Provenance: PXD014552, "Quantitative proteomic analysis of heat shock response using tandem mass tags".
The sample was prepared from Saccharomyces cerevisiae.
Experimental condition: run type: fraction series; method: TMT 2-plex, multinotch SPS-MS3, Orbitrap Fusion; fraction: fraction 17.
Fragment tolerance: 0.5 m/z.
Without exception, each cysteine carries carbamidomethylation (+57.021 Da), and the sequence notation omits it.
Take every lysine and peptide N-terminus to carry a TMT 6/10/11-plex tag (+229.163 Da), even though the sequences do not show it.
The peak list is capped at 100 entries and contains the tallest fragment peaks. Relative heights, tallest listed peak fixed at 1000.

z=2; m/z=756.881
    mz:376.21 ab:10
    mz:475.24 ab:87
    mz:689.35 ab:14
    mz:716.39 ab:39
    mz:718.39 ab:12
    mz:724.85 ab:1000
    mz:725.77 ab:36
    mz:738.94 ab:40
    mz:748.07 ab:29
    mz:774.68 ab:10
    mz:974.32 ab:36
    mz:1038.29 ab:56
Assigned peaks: -
Best candidate: none found
Measured neutral mass: 1511.747 Da